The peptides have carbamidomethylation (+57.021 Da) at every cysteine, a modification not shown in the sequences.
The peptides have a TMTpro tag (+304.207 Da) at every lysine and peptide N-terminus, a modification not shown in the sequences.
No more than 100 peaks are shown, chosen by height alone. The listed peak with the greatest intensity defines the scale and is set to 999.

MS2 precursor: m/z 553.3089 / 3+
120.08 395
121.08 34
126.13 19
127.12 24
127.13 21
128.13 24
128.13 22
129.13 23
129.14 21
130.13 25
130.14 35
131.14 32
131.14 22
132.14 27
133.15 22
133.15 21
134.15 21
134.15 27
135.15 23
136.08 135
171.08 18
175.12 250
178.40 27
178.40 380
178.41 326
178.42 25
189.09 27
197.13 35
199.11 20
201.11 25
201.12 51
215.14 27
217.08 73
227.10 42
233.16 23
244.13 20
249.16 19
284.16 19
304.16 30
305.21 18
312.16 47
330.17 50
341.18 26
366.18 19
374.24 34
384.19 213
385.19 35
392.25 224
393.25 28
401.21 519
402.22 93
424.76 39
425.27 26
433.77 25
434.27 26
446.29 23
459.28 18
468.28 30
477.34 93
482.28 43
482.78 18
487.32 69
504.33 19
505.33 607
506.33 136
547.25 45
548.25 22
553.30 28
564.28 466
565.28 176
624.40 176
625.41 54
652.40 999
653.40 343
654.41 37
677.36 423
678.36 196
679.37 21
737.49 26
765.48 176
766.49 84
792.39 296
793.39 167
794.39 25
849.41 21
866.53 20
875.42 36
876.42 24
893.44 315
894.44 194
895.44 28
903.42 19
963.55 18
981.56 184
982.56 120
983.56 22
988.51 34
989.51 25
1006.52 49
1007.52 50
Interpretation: SLFLTDLYPER (almost certain, 99%)
Modifications: only the fixed ones
Chemical formula: C71[13C]7H121N15[15N]2O22
Precursor error: +0.1 ppm
Cleavages seen: 10 of 10
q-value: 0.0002
Organism: Homo sapiens
Observed mass: 1656.905 Da
Specificity: one end was not made by the enzyme
Marked peaks: y1 +R (175.12), y2 +E (304.16), y3 +P (401.21), y3^2 (201.11), y4 +Y (564.28), y5 +L (677.36), y6 +D (792.39), y7 +T (893.44), y8 +L (1006.52), b1 +S (392.25), b2 +L (505.33), b3 +F (652.40), b4 +L (765.48), b5 +T (866.53), b6 +D (981.56), y3-17 (384.19), y4-17 (547.25), y7-18 (875.42), y8-18 (988.51), b2-18 (487.32), b6-18 (963.55), a2 (477.34), a3 (624.40), a4 (737.49), int. TD-28 (189.09), int. LT-18 (197.13), int. PE-28 (199.11), int. LT (215.14), int. TD (217.08), int. PE (227.10), int. LTD-18 (312.16), int. LTD (330.17), imm F (120.08), imm Y (136.08), intact tag (305.21), reporter (126.13), reporter (127.12), reporter (127.13), reporter (128.13), reporter (128.13), reporter (129.13), reporter (129.14), reporter (130.13), reporter (130.14), reporter (131.14), reporter (131.14), reporter (132.14), reporter (133.15), reporter (133.15), reporter (134.15), reporter (134.15), reporter (135.15), imm F+i (121.08), y3-17+i (385.19), b1+i (393.25), y3+i (402.22), b2+i (506.33), y4-17+i (548.25), y4+i (565.28), a3+i (625.41), b3+i (653.40), b3+2i (654.41), y5+i (678.36), y5+2i (679.37), b4+i (766.49), y6+i (793.39), y6+2i (794.39), y7-18+i (876.42), y7+i (894.44), y7+2i (895.44), b6+i (982.56), b6+2i (983.56), y8-18+i (989.51), y8+i (1007.52)

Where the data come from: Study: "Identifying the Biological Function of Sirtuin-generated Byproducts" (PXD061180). The sample comes from Homo sapiens. The sample: strain: HCT116; material: cell lysate; extract: soluble fraction after 48-58 °C heat gradient; multiplexed treatments: water control, O-acetyl-ADP-ribose, ADP-ribose, nicotinamide, NAD, AMP (1 mM each). Proteins were digested with trypsin. MS/MS on Orbitrap Fusion Lumos, fragmentation by HCD.